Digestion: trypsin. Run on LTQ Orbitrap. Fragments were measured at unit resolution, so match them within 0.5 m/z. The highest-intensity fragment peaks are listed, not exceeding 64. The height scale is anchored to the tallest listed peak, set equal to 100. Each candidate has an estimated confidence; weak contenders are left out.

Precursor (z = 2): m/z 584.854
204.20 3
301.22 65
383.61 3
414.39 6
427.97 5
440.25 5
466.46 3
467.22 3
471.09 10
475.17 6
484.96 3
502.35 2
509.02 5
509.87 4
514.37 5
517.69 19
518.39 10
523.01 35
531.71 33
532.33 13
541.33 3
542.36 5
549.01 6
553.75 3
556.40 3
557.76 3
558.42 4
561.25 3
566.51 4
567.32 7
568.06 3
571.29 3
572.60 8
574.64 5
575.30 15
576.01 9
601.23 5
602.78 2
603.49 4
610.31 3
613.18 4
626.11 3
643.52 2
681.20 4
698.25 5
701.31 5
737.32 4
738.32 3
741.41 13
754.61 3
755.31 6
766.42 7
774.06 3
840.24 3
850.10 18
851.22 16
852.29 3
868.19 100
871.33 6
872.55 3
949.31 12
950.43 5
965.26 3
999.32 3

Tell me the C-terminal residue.
That is lysine (K).

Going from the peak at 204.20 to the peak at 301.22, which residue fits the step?
The distance between the peaks is 97.02, which fits the residue mass of proline (P), 97.05.

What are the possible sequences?
SLNLGAAAGIPGK
Match confidence: 99%

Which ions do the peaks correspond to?
- y2, 204.20
- y3, 301.22
- y5, 471.09
- y6, 542.36
- y7, 613.18
- y9, 741.41
- b6, 556.40
- b8, 698.25
- b9, 755.31
- b10, 868.19
- b5-H2O, 467.22
- b7-NH3, 610.31
- b8-NH3, 681.20
- b9-H2O, 737.32
- parent-H2O(2+), 576.01

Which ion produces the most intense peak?
Ion b10 is the peak at m/z 868.19: the first 10 residues (SLNLGAAAGI), charge 1+.